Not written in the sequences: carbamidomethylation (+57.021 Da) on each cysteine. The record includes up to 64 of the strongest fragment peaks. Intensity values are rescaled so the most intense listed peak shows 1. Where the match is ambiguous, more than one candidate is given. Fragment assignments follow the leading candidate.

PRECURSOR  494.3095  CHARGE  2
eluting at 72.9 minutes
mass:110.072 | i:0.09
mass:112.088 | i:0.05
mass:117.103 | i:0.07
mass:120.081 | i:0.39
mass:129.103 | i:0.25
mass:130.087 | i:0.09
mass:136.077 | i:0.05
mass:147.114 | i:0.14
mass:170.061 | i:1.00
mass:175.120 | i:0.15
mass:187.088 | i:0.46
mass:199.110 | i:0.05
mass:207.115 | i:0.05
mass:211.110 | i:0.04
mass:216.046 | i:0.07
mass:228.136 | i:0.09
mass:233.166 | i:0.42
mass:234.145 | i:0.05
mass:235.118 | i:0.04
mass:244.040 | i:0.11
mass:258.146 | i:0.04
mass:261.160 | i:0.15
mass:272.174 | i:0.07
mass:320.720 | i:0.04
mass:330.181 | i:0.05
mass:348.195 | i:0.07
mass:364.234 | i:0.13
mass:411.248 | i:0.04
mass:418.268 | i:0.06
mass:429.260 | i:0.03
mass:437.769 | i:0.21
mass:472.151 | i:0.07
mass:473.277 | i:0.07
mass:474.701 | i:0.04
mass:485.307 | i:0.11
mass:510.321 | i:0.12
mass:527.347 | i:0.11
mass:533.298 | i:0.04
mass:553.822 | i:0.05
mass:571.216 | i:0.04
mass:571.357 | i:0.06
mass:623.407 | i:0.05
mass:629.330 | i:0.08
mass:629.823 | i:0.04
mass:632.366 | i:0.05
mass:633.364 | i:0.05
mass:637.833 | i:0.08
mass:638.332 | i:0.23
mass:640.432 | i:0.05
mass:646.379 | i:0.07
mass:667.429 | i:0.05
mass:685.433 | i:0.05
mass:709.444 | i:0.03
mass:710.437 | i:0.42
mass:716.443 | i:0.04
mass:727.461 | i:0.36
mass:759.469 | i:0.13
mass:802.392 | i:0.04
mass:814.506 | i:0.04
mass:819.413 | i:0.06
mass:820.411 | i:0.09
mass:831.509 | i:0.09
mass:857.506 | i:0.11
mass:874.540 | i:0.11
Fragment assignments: 112.088: immonium R-NH3 | 120.081: immonium F | 175.120: y1+ | 233.166: a2+ | 261.160: b2+ | 272.174: y2+ | 320.720: y5++ | 330.181: b3-H2O+ | 348.195: b3+ | 364.234: y6++ | 411.248: y3-NH3+ | 429.260: y7-NH3++ | 437.769: y7++ | 485.307: parent-H2O++ | 510.321: y4-NH3+ | 527.347: y4+ | 623.407: y5-NH3+ | 640.432: y5+ | 709.444: y6-H2O+ | 710.437: y6-NH3+ | 716.443: b6+ | 727.461: y6+ | 857.506: y7-NH3+ | 874.540: y7+
Leading candidate: LFSIVRPR
Certainty: confident, 99%
Formula: C46H78N14O10 | Calculated monoisotopic mass: 986.6025 Da | Mass error: +1.9 ppm | Cleavages seen: 6 of 7 | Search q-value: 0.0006 | Protein match: 5'-3' exoribonuclease 2 (XRN2, Q9H0D6) | Organism: Homo sapiens | Measured neutral mass: 986.604 Da | Stretches of unproven order: V5-R6

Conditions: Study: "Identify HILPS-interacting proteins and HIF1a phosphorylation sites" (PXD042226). The biological material was derived from Homo sapiens. Protease for the digest: trypsin. Instrument: Q Exactive, HCD.